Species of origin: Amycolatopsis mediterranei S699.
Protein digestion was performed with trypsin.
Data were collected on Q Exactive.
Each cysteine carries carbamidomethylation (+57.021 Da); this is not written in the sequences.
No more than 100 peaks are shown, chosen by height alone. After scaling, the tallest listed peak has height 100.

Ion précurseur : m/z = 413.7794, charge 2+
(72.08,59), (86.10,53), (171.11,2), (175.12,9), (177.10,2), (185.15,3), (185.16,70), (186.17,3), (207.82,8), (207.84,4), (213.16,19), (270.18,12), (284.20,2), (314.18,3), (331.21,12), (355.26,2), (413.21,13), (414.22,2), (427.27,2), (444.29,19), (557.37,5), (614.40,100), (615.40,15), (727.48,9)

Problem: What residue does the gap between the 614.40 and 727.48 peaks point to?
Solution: Gap: 113.08 | Match: leucine or isoleucine (L/I) | Residue mass: 113.08

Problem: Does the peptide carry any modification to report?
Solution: No, there is none to report.

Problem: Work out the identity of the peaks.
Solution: y1 +R at 175.12 | y3 +GV at 331.21 | y4 +L at 444.29 | y5 +L at 557.37 | y6 +G at 614.40 | y7 +L at 727.48 | b2 +VL at 213.16 | b3 +G at 270.18 | y3-NH3 at 314.18 | y4-NH3 at 427.27 | a2 at 185.16 | int. LG at 171.11 | int. LGL at 284.20 | imm. V at 72.08 | imm. L/I at 86.10 | a2 iso1 at 186.17 | y6 iso1 at 615.40

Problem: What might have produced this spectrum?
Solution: VLGLLGVR
Probability correct: 0.99

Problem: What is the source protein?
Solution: NADPH:quinone reductase and related Zn-dependent oxidoreductase (RAM_08420, A0A9R0NT63), residues 129 to 136.

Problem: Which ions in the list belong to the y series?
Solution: y1, y3, y4, y5, y6 and y7.